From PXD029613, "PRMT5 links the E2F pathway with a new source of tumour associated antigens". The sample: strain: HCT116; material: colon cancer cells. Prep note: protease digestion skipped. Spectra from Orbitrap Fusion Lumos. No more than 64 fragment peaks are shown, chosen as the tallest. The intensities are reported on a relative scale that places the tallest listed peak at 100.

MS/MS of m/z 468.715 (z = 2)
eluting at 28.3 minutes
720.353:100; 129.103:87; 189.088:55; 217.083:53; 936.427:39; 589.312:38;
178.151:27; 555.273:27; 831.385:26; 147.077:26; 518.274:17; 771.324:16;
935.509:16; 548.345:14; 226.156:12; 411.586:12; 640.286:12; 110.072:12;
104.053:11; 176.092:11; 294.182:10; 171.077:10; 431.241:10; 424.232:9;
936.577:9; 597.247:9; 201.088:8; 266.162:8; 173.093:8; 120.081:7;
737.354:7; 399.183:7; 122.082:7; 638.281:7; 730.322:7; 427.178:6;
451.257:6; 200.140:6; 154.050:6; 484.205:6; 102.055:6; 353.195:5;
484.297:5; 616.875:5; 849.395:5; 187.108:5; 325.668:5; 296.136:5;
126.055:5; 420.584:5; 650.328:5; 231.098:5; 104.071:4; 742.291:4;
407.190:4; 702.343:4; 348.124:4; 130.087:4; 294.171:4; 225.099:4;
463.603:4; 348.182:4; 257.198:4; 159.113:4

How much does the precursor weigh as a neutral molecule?
M = (m/z − 1.00728) × 2 = 935.415 Da.

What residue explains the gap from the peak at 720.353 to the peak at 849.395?
The peaks are 129.042 apart, matching glutamate (E) with residue mass 129.043.

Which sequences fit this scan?
1. SEMASHKF: 0.99

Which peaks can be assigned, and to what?
102.055 -> immonium E | 104.053 -> immonium M | 110.072 -> immonium H | 120.081 -> immonium F | 189.088 -> a2+ | 217.083 -> b2+ | 225.099 -> internal SH | 266.162 -> internal HK | 294.182 -> y2+ | 296.136 -> internal ASH | 348.124 -> b3+ | 353.195 -> internal SHK | 424.232 -> internal ASHK | 427.178 -> internal MASH | 431.241 -> y3+ | 518.274 -> y4+ | 589.312 -> y5+ | 702.343 -> y6-H2O+ | 720.353 -> y6+ | 831.385 -> y7-H2O+ | 849.395 -> y7+ | 936.427 -> prec+

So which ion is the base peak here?
m/z: 720.353 | Ion: y6+ | Description: the last 6 residues (MASHKF), charge 1+

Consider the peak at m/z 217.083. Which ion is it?
Assignment for m/z 217.083: b2+, i.e. the first 2 residues (SE), charge 1+.

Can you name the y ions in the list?
y2, y3, y4, y5, y6 and y7.

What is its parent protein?
3',5'-cyclic-AMP phosphodiesterase 4A (PDE4A, P27815), residues 255 to 262.